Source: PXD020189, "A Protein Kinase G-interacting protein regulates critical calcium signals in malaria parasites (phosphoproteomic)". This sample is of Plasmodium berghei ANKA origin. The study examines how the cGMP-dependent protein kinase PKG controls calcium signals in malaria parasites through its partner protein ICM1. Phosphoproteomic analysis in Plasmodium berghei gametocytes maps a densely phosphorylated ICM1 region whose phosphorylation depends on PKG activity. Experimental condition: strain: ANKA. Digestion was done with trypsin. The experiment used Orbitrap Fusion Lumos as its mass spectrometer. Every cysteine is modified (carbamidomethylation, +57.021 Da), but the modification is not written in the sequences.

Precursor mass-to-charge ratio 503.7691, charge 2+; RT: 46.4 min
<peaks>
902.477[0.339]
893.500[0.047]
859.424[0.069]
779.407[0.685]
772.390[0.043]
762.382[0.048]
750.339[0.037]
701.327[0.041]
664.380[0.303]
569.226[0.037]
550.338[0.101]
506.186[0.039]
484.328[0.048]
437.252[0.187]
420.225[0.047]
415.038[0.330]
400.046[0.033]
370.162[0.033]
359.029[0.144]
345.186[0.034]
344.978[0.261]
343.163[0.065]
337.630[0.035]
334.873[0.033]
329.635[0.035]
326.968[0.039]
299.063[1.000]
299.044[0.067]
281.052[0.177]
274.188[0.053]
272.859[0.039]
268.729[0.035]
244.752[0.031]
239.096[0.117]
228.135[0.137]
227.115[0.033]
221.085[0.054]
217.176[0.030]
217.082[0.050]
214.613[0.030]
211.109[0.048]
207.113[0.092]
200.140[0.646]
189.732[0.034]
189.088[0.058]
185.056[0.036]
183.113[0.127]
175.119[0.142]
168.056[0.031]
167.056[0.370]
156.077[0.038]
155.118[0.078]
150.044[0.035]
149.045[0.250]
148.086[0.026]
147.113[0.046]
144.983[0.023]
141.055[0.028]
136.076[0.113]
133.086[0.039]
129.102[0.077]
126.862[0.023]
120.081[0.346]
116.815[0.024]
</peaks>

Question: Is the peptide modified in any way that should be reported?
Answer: No, none.

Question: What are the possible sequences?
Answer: NLDNIYVR (confidence 0.99)

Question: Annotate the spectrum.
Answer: 175.12 (y1) | 274.19 (y2) | 437.25 (y3) | 550.34 (y4) | 664.38 (y5) | 779.41 (y6) | 228.14 (b2) | 343.16 (b3) | 420.23 (y3-NH3) | 762.38 (y6-NH3) | 211.11 (b2-NH3) | 200.14 (a2) | 136.08 (Y immonium)

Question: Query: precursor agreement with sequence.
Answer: The calculated m/z comes out at 503.7694, for an error of -0.7 ppm.

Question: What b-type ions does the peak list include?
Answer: b2 and b3.

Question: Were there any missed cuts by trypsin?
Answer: Missed sites: 0.